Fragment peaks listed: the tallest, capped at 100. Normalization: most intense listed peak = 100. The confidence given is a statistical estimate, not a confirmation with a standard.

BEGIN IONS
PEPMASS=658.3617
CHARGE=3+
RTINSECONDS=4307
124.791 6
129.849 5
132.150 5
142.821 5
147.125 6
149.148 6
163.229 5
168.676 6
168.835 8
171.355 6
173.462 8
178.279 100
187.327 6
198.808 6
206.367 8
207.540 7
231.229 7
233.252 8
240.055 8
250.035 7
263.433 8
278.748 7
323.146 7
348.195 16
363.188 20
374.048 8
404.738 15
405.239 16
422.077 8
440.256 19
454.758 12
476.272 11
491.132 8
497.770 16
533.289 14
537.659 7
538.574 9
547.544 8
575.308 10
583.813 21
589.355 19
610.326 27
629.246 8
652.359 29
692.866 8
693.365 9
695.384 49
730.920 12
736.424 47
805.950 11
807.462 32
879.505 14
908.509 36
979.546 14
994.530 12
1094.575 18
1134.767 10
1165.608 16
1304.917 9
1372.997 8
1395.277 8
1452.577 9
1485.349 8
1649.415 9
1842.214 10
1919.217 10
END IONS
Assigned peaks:
y3 363.188
y4 476.272
y5 589.355
y6 736.424
y7 807.462
y8 908.509
y8++ 454.758
y9 979.546
y10 1094.575
y11 1165.608
b6 695.384
b6++ 348.195
b7++ 404.738
b8 879.505
b8++ 440.256
b9 994.530
b9++ 497.770
b10++ 533.289
b11++ 583.813
b13++ 692.866
b15++ 805.950
b12-H2O++ 610.326
precursor-H2O+++ 652.359
b13++ M+1 693.365
Candidate: LARPQEIADATAFLLSEK
ID confidence: very high, 99%
Other contenders: none
Chemical formula: C88H145N23O28
Precursor error: +0.2 ppm
Matched intensity: 54%
Bonds covered: 10 of 17
Protein: Uncharacterized oxidoreductase YmfI (ymfI, O31767)
Protein's organism: Bacillus subtilis

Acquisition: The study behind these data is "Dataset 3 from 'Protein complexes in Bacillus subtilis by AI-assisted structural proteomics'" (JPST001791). Sample source (organism): Bacillus subtilis subsp. subtilis str. 168. Cells crosslinked in suspension with DSSO, lysed; soluble proteome fractionated by protein SEC into pools; tryptic digestion; crosslinked peptides enriched by SCX and separated by peptide SEC; Orbitrap Fusion Lumos or Q Exactive HF LC-MS/MS. Sample details: strain: 168; material: cells, soluble proteome; treatment: in-cell crosslinking with DSSO; extract: crosslinked peptides enriched by cation exchange and size exclusion chromatography. Peptides were produced with trypsin as the protease. Data were collected on Orbitrap Fusion Lumos.